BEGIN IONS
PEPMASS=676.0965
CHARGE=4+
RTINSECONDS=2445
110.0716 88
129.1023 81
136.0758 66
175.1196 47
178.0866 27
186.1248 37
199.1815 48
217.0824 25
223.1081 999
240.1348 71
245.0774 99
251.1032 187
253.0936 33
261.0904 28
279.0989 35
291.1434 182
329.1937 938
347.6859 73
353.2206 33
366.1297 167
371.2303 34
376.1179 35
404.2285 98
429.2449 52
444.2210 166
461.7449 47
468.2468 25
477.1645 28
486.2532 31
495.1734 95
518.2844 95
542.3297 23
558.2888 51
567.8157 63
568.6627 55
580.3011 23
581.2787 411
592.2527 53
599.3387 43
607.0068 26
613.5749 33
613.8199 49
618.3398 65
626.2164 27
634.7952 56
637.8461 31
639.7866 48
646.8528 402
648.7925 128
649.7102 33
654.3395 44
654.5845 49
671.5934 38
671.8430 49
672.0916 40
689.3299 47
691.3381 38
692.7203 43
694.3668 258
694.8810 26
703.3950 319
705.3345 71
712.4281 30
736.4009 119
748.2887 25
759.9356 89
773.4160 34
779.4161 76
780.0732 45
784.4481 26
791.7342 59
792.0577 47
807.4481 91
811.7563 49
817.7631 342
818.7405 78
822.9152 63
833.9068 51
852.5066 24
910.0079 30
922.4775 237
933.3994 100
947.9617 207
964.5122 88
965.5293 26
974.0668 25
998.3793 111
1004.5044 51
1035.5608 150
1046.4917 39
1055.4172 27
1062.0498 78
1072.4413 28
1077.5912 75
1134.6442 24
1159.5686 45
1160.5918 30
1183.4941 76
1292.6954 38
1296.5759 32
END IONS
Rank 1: SYDEMEKDGKILGTVIDILHDPGR
Estimated confidence: confident, 99%
PTMs: none; Monoisotopic mass: 2700.3429 Da; Bond coverage: 21 of 23; Protein match: Large ribosomal subunit protein uL2 (rpl2, Q6LX08); Residues: 32-55; Residues the ladder does not order: G9-K10, P22-G23
Peak labels: 110.07 imm(H), 136.08 imm(Y), 175.12 y1, 186.12 int(GK), 217.08 int(DE-28), 223.11 a2, 245.08 int(DE), 251.10 b2, 253.09 int(HD), 261.09 int(EM), 279.10 int(YD), 291.14 y5(2+), 329.19 y3, 347.69 y6(2+), 366.13 b3, 371.23 int(LGTV), 376.12 int(DEM), 404.23 y7(2+), 429.24 int(KDGK), 444.22 y4, 461.74 y8(2+), 477.16 b4-18, 495.17 b4, 518.28 y9(2+), 567.82 y10(2+), 568.66 y16(3+), 581.28 y5, 592.25 b10(2+), 607.01 y17(3+), 613.57 y22(4+), 613.82 y22(4+) M+1, 618.34 y11(2+), 626.22 b5, 637.85 y12-18(2+), 639.79 b11-18(2+), 646.85 y12(2+), 648.79 b11(2+), 649.71 y18(3+), 654.34 y23(4+), 654.58 y23(4+) M+1, 671.59 p-18(4+), 671.84 p-17(4+), 672.09 p-17(4+) M+1, 692.72 y19(3+), 694.37 y6, 694.88 y13-17(2+), 703.40 y13(2+), 705.33 b12(2+), 736.40 y20(3+), 759.94 y14(2+), 779.42 y21(3+), 791.73 b21(3+), 807.45 y7, 817.76 y22(3+), 833.91 b15(2+), 910.01 y17(2+), 922.48 y8, 947.96 b17(2+), 974.07 y18(2+), 998.38 b8, 1004.50 b18(2+), 1035.56 y9, 1183.49 b10, 1292.70 y12, 1296.58 b11

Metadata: Organisms in this study: Nitratidesulfovibrio vulgaris str. Hildenborough and Methanococcus maripaludis S2. Sample details: treatment: monoculture; material: whole cells; medium: CCMA medium, anaerobic, 37 °C; time: stationary phase. Enzyme used for proteolysis: trypsin. MS/MS on Orbitrap Exploris 480, fragmentation by HCD.